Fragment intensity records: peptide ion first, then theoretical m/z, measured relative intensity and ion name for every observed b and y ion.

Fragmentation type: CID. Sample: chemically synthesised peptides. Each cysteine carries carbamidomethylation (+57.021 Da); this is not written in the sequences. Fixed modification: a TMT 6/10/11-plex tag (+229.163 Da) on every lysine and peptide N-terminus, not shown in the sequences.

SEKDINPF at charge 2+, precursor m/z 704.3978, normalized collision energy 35
263.139	70 y2
317.202	10 b1
377.182	20 y3
446.245	30 b2
459.768	599 b4^2
490.266	10 y4
516.310	130 b5^2
573.332	999 b6^2
605.293	10 y5
621.858	230 b7^2
918.530	80 b4
962.551	30 y6
1031.614	60 b5
1091.593	10 y7
1145.657	130 b6

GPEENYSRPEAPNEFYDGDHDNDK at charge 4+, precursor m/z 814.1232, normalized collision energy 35
287.192	20 b1
376.276	260 y1
429.219	210 y5^2
485.551	10 y10^3
486.733	20 y6^2
491.303	80 y2
513.287	60 b3
515.244	200 y7^2
572.757	50 y8^2
581.788	160 b8^2
598.930	20 y13^3
605.346	230 y3
630.315	20 b9^2
642.330	90 b4
654.289	70 y9^2
694.836	220 b10^2
697.975	20 y16^3
720.373	320 y4
727.823	110 y10^2
730.354	150 b11^2
750.008	40 y17^3
756.373	60 b5
778.881	30 b12^2
792.344	50 y11^2
833.373	20 y19^3
835.902	60 b13^2
845.373	120 b20^3
849.366	40 y12^2
857.431	80 y5
871.388	130 y20^3
883.716	250 b21^3
897.892	60 y13^2
900.424	430 b14^2
914.402	70 y21^3
919.436	30 b6
921.730	40 b22^3
933.411	60 y14^2
960.072	430 b23^3
972.458	20 y6
973.958	210 b15^2
989.767	70 y23^3
1006.468	30 b7
1029.480	60 y7
1046.458	100 y16^2
1055.489	130 b16^2
1113.003	999 b17^2
1124.509	20 y17^2
1141.514	150 b18^2
1144.507	50 y8
1162.569	20 b8
1168.025	10 y18^2
1199.027	480 b19^2
1307.570	20 y9
1459.702	10 b11

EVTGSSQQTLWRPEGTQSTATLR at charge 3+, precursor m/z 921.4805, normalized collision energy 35
288.203	25 y2
359.213	325 b1
389.251	25 y3
439.241	12 y8^2
458.281	250 b2
460.288	50 y4
559.329	212 b3
561.336	62 y5
616.350	137 b4
648.367	75 y6
658.849	100 y12^2
703.382	225 b5
751.889	87 y13^2
790.414	75 b6
801.925	624 b12^2
808.431	175 y14^2
850.452	187 b13^2
858.955	87 y15^2
877.474	237 y8
922.984	25 y16^2
934.495	599 y9
943.484	25 b15^2
987.014	75 y17^2
994.008	75 b16^2
1046.532	175 b8
1058.037	25 b17^2
1063.538	50 y10
1074.046	175 y19^2
1101.553	150 b18^2
1102.556	287 y20^2
1147.579	125 b9
1152.077	87 b19^2
1153.080	587 y21^2
1160.591	999 y11
1202.614	475 y22^2
1260.663	212 b10
1294.661	462 b22^2
1316.692	25 y12
1446.743	87 b11
1502.771	12 y13
1602.844	50 b12
1699.896	25 b13
1828.939	12 b14